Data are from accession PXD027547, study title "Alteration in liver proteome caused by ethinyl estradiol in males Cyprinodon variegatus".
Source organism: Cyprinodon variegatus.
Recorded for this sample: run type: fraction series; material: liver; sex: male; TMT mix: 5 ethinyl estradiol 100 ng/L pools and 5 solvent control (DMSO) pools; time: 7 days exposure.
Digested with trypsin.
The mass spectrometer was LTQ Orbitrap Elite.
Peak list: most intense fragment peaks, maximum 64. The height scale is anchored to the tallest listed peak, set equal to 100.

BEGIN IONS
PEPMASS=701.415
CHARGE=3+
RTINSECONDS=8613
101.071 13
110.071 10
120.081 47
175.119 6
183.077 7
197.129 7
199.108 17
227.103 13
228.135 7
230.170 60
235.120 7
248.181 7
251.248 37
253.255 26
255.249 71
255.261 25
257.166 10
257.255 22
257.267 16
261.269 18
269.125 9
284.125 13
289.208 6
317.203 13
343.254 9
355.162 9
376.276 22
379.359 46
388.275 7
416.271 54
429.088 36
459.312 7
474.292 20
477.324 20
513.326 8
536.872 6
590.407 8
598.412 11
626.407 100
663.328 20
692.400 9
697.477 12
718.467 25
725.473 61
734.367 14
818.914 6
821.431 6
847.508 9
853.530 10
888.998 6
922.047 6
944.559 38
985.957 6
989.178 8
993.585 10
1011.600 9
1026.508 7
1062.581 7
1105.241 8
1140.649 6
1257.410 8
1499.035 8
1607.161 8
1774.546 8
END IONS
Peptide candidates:
1. [TMT6plex]-SVPLVQASFPEGALTK[TMT6plex]	0.99
Modified residues: a TMT 6/10/11-plex tag on the N-terminus and a TMT 6/10/11-plex tag on K16
Chemical formula: C91[13C]8H162N20[15N]2O27
Theoretical neutral mass: 2101.2189 Da
Cleavages seen: 13 of 15
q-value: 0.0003
Protein match: Ankyrin 3 (ANK3, A0A3Q2CIT4)
Residues: 1161-1176
Organism: Cyprinodon variegatus
Observed mass: 2101.223 Da
Order taken from the database: A7-S8, G12-A13
Labelled peaks: {"immonium Q": 101.071, "immonium F": 120.081, "int. VP": 197.129, "int. PE-28": 199.108, "int. PE": 227.103, "int. VQ": 228.135, "whole tag": 230.170, "int. PEG": 284.125, "a1": 289.208, "b1": 317.203, "int. PEGA": 355.162, "y1": 376.276, "a2": 388.275, "b2": 416.271, "y2-18": 459.312, "y2": 477.324, "b3": 513.326, "y3": 590.407, "a4": 598.412, "b4": 626.407, "a5": 697.477, "y5": 718.467, "b5": 725.473, "y6": 847.508, "b6": 853.530, "y7": 944.559, "b8-18": 993.585, "b8": 1011.600, "b9-18": 1140.649}